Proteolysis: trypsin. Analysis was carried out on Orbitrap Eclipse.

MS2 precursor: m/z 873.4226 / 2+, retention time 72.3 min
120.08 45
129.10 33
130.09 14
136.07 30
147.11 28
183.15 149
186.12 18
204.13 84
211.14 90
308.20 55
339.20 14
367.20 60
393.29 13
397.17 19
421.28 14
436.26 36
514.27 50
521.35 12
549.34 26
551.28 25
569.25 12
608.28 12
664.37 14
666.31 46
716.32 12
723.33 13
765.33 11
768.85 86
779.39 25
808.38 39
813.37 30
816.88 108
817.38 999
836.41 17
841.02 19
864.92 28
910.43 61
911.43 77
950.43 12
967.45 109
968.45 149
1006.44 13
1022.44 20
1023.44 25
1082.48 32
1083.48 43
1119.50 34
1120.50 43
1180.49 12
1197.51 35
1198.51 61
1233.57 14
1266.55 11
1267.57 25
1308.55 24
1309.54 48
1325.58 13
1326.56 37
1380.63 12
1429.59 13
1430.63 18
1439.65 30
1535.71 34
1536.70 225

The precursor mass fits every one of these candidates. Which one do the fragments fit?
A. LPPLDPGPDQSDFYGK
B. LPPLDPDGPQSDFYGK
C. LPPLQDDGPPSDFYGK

Answer: C, LPPLQDDGPPSDFYGK.

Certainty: very strong
Matched peaks: immonium F 120.08 | y1-H2O 129.10 | y1-NH3 130.09 | immonium Y 136.07 | y1 147.11 | a2 183.15 | y2-H2O 186.12 | y2 204.13 | b2 211.14 | b3 308.20 | PLQ internal 339.20 | y3 367.20 | a4 393.29 | PPSD internal 397.17 | b4 421.28 | PPLQ internal 436.26 | y4 514.27 | a5 521.35 | b5 549.34 | PPLQD internal 551.28 | PLQDD internal 569.25 | b6 664.37 | PPLQDD internal 666.31 | y6 716.32 | b7 779.39 | y15-NH3^2 808.38 | y7 813.37 | y15^2 816.88 | b8 836.41 | prec-NH3^2 864.92 | y8 910.43 | y9-NH3 950.43 | y9 967.45 | y10 1082.48 | y10 M+1 1083.48 | y11-NH3 1180.49 | y11 1197.51 | y12-NH3 1308.55 | y12 1325.58 | y14 1535.71